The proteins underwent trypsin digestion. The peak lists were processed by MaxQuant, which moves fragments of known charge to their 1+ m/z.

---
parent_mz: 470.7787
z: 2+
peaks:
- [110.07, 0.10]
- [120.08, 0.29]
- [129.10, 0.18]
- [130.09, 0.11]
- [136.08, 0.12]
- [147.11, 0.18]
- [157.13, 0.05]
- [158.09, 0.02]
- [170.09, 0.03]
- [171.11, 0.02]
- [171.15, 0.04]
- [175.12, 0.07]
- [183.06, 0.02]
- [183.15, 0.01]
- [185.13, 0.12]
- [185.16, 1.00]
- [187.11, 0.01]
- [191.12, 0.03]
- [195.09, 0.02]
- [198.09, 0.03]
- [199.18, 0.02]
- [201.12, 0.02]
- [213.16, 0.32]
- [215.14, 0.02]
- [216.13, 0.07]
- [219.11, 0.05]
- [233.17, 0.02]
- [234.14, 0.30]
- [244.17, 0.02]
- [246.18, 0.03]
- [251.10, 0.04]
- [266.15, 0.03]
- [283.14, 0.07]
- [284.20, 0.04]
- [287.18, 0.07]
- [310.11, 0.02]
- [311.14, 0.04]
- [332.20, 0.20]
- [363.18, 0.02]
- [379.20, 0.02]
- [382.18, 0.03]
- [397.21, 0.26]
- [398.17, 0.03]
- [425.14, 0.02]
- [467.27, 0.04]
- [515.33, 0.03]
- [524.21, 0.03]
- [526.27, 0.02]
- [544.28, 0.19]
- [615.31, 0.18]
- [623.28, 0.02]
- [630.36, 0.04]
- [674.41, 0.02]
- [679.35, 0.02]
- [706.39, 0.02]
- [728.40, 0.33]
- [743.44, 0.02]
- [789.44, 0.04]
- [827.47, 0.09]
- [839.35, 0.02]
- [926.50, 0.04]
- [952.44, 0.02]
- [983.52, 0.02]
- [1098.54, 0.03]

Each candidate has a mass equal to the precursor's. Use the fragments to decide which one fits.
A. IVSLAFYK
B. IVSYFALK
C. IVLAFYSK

C, i.e. IVLAFYSK. A count of matched b and y ions gives 4 for A, 4 for B and 8 for C.

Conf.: very high, 99%
Peak identities: a2 185.16, y6 728.40, b2 213.16, y2 234.14, imm(F) 120.08, y3 397.21, internal LAF 332.20, y4 544.28, y1 147.11, y1-H2O 129.10, y5 615.31, imm(Y) 136.08, internal LA 185.13, y1-NH3 130.09, y7 827.47, internal FY-CO 283.14, y2-H2O 216.13, internal AF 219.11, internal LA-CO 157.13, internal VLA 284.20, internal FY 311.14, internal YS 251.10, internal AFY 382.18, internal FYS 398.17, internal AF-CO 191.12, y3-H2O 379.20, y4-H2O 526.27